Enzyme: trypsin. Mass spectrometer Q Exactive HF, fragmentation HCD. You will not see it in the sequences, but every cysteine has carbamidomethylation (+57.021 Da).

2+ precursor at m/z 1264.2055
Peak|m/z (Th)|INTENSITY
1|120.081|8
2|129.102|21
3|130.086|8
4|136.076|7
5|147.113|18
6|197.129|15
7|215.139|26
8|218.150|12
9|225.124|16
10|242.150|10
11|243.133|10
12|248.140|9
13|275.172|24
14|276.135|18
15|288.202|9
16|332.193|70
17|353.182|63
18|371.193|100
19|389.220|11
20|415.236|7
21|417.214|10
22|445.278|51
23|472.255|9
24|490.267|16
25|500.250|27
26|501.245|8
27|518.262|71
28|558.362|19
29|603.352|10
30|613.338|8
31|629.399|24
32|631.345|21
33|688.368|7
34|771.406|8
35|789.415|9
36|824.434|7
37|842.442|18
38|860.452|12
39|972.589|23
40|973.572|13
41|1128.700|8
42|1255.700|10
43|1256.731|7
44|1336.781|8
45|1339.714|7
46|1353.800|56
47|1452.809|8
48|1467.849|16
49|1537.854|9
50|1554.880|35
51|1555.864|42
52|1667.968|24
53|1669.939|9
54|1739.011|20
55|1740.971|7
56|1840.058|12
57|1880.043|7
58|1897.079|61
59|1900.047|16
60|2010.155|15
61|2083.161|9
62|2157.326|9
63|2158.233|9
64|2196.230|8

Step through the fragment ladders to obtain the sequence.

The precursor at m/z 1264.2055 with charge 2+ has a neutral mass of 2526.396 Da.

y series, C-terminal residue first, counted from water plus a proton (19.018):
y1 147.113: +128.095 = K
y2 218.150: +71.037 = A
y3 275.172: +57.022 = G
y4 332.193: +57.021 = G
y5 445.278: +113.085 = L/I
y6 558.362: +113.084 = L/I
y7 629.399: +71.037 = A
y? 972.589: +343.190 = a gap of unknown composition
y? 1128.700: +156.111 = R
y? 1353.800: +225.100 = a mass that would fit P + Q
y? 1467.849: +114.049 = N
y? 1554.880: +87.031 = S
y? 1667.968: +113.088 = L/I
y? 1739.011: +71.043 = A
y? 1840.058: +101.047 = T
y? 1897.079: +57.021 = G
y? 2010.155: +113.076 = L/I
Difference between MH+ and the last y ion: 517.25 = a gap of unknown composition

Starting from a proton (1.007), the b series reads from the N-terminus:
b2 243.133: +242.126 = a mass that would fit E + L/I, or K + N
b3 371.193: +128.060 = Q
b4 518.262: +147.069 = F
b5 631.345: +113.083 = L/I
b6 688.368: +57.023 = G
b7 789.415: +101.047 = T
b8 860.452: +71.037 = A
b? 2196.230: +1335.778 = a gap of unknown composition

These singly charged ions give only part of the sequence: <gap 242.126>QFLGTALSN<gap 225.100>R<gap 343.190>ALLGGAK. I and L are not distinguished.

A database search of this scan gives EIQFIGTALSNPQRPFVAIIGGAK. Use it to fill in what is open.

The gap of 242.126 is EI, calculated 242.127.
The gap of 225.100 is PQ, calculated 225.111.
The gap of 343.190 is PFV, calculated 343.190.
The whole peptide comes to 2526.396 Da, against 2526.396 measured.

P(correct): 99%
What each peak is: 120.081 -> immonium F, 129.102 -> y1-H2O, 130.086 -> y1-NH3, 147.113 -> y1, 215.139 -> a2, 218.150 -> y2, 225.124 -> b2-H2O, 242.150 -> internal-IQ, 243.133 -> b2, 248.140 -> internal-QF-CO, 275.172 -> y3, 276.135 -> internal-QF, 332.193 -> y4, 353.182 -> b3-H2O, 371.193 -> b3, 389.220 -> internal-IQF, 415.236 -> internal-PFVA, 445.278 -> y5, 490.267 -> a4, 500.250 -> b4-H2O, 518.262 -> b4, 558.362 -> y6, 603.352 -> a5, 613.338 -> b5-H2O, 629.399 -> y7, 631.345 -> b5, 688.368 -> b6, 771.406 -> b7-H2O, 789.415 -> b7, 842.442 -> b8-H2O, 860.452 -> b8, 972.589 -> y10, 1128.700 -> y11, 1255.700 -> precursor-NH3++, 1336.781 -> y13-NH3, 1353.800 -> y13, 1467.849 -> y14, 1537.854 -> y15-NH3, 1554.880 -> y15, 1667.968 -> y16, 1739.011 -> y17, 1840.058 -> y18, 1880.043 -> y19-NH3, 1897.079 -> y19, 2010.155 -> y20, 2196.230 -> b20